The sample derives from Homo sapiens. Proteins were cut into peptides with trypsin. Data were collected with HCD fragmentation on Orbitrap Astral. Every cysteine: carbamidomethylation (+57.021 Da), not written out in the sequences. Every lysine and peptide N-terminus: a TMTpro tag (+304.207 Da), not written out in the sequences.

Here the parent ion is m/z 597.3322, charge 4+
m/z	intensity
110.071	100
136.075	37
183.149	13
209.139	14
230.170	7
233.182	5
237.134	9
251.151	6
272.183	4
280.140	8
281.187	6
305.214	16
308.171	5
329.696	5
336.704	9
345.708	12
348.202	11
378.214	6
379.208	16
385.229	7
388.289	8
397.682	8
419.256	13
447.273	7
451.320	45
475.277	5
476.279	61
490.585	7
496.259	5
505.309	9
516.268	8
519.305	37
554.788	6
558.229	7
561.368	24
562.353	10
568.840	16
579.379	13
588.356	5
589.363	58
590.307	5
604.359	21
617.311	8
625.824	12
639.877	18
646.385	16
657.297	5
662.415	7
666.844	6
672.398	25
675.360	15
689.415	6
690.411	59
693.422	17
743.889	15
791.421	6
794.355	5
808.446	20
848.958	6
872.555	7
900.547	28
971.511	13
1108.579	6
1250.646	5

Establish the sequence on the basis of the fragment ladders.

Neutral precursor mass: 2385.300 Da, from m/z 597.3322 at charge 4+.

y ladder from the C-terminus, baseline water + proton = 19.018:
y1 451.320: +432.302 = K(+304.21)
y2 579.379: +128.059 = Q
y3 693.422: +114.043 = N
y4 808.446: +115.024 = D
y5 971.511: +163.065 = Y
y6 1108.579: +137.068 = H
y8 1250.646: +142.067 = maybe A + A
From the end of the y ladder to the whole peptide (MH+): 1135.66 = an unresolved gap

The b ions, taken from the N-terminus, build up from a proton (1.007):
b1 419.256: +418.249 = N with the terminal +304.21
b2 476.279: +57.023 = G
b3 589.363: +113.084 = L/I
b4 690.411: +101.048 = T
b6 900.547: +210.136 = possibly L/I + P

Joining the ladders at b 900.547 and y 1250.646: 236.12 = possibly H + V

These steps get as far as NGLT[210.136 Da][236.12 Da][142.067 Da]HYDNQK, leaving the gaps open. Read L as L or I.

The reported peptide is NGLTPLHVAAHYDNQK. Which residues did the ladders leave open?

- PL: calculated 210.137, observed 210.136
- HV: calculated 236.127, observed 236.12
- AA: calculated 142.074, observed 142.067
Peptide mass: 2385.305 Da (calculated).

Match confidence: 99%
Peak identities:
m/z 110.071: imm H
m/z 136.075: imm Y
m/z 209.139: internal HV-CO
m/z 237.134: internal HV
m/z 251.151: internal LH
m/z 280.140: internal AAH
m/z 305.214: tag ion
m/z 308.171: internal HVA
m/z 348.202: internal PLH
m/z 379.208: internal HVAA
m/z 419.256: b1
m/z 447.273: internal PLHV
m/z 451.320: y1
m/z 476.279: b2
m/z 496.259: y10+++
m/z 519.305: b7++
m/z 554.788: y6++
m/z 561.368: a3
m/z 562.353: y2-NH3
m/z 568.840: b8++
m/z 579.379: y2
m/z 589.363: b3
m/z 590.307: y7++
m/z 604.359: b9++
m/z 617.311: y8-NH3++
m/z 625.824: y8++
m/z 639.877: b10++
m/z 662.415: a4
m/z 666.844: y9-NH3++
m/z 672.398: b4-H2O
m/z 675.360: y9++
m/z 690.411: b4
m/z 693.422: y3
m/z 743.889: y10++
m/z 791.421: y4-NH3
m/z 808.446: y4
m/z 848.958: y12++
m/z 872.555: a6
m/z 900.547: b6
m/z 971.511: y5
m/z 1108.579: y6
m/z 1250.646: y8